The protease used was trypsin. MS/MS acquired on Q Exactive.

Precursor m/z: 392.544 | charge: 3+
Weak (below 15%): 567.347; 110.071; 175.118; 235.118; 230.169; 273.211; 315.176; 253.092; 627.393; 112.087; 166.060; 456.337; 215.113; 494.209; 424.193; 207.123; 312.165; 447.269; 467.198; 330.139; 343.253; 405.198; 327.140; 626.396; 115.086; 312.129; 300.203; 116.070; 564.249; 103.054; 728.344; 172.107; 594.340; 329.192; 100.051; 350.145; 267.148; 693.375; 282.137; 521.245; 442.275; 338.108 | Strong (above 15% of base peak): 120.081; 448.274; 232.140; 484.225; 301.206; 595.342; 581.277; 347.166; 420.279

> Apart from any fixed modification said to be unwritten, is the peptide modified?
Yes. To be listed: a TMT 6/10/11-plex tag on the N-terminus.

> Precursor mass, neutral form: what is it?
1174.610 Da, found by subtracting 1.00728 from the m/z and multiplying the difference by 3.

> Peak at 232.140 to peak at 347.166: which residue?
The residue matching the gap of 115.026 is aspartate (D), residue mass 115.027.

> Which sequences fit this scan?
[+229.1629]-AFFPHDGR (prob. 0.99)

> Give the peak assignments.
110.071 imm(H), 112.087 imm(R-NH3), 120.081 imm(F), 175.118 y1, 207.123 internal-PH-CO, 215.113 y2-NH3, 230.169 cleaved tag, 232.140 y2, 235.118 internal-PH, 253.092 internal-HD, 273.211 a1, 282.137 y5-H2O^2, 301.206 b1, 330.139 y3-NH3, 347.166 y3, 350.145 internal-PHD, 420.279 a2, 448.274 b2, 467.198 y4-NH3, 484.225 y4, 564.249 y5-NH3, 567.347 a3, 581.277 y5, 595.342 b3, 728.344 y6

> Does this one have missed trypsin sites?
It has none.

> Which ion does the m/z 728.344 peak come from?
It is y6 at m/z 728.344: the last 6 residues (FPHDGR), charge 1+.

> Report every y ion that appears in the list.
y1, y2, y3, y4, y5 and y6.

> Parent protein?
Peptidase metallopeptidase domain-containing protein (NEMVEDRAFT_v1g61733, A7RUF6), residues 146 to 153.